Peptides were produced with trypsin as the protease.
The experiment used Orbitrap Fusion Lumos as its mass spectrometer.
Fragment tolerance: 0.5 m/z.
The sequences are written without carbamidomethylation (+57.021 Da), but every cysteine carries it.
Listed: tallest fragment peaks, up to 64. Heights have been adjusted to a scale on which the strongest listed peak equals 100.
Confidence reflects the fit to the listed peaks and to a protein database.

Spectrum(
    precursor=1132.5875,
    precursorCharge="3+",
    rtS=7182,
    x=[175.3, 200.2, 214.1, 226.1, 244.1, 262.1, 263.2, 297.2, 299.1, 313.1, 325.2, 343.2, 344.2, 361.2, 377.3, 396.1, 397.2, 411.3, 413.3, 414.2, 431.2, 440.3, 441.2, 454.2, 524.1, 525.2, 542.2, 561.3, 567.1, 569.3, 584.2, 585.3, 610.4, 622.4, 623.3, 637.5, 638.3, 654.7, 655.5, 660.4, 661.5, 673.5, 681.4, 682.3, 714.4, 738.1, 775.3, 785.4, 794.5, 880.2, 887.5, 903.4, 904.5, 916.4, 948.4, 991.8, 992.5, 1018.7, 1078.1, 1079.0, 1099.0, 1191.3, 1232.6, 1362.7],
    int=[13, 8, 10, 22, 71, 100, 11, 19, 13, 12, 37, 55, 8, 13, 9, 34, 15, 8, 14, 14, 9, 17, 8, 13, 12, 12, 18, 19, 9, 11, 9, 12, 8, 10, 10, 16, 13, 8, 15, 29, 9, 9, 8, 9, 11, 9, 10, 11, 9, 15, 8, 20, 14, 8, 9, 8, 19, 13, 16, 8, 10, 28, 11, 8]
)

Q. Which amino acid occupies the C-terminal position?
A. Arginine (R).

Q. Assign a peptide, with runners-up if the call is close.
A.
1. ENVAQLFNVLLGDSHGLNIETLDKDVALDSR (prob. 0.99)

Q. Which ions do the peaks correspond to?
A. y1 at 175.3 | b2-H2O at 226.1 | b2 at 244.1 | y2 at 262.1 | b3-H2O at 325.2 | b3 at 343.2 | y3 at 377.3 | b4 at 414.2 | b5 at 542.2 | y5 at 561.3 | b6 at 655.5 | y6 at 660.4 | y6 M+1 at 661.5 | y12++ at 681.4 | y13++ at 738.1 | y7 at 775.3 | b7-NH3 at 785.4 | y16++ at 880.2 | y8 at 903.4 | b8 at 916.4 | y17++ at 948.4 | y20++ at 1078.1 | y22++ at 1191.3 | y11 at 1232.6

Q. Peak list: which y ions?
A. y1, y2, y3, y5, y6, y7, y8, y11, y12, y13, y16, y17, y20 and y22.